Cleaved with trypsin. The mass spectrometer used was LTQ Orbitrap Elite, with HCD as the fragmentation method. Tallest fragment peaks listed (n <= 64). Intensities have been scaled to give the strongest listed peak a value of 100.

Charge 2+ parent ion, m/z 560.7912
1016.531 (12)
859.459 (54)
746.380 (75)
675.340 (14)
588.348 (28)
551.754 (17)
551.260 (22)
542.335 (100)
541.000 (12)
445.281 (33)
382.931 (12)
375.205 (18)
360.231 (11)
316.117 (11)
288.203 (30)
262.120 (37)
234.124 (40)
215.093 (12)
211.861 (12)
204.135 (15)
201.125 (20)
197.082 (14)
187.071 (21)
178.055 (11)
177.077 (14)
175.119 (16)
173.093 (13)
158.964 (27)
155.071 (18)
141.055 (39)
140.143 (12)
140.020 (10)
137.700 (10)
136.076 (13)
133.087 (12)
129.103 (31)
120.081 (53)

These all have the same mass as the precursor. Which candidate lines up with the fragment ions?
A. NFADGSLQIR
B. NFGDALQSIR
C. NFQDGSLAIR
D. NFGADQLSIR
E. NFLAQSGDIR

Best fit: E
Count the b and y ions that match: 4 for A, 4 for B, 4 for C, 4 for D and 7 for E.

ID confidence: 0.98
Fragment annotation:
- 120.08: Imm-F
- 175.12: y1+
- 234.12: a2+
- 262.12: b2+
- 288.20: y2+
- 375.21: b3+
- 675.34: y6+
- 746.38: y7+
- 859.46: y8+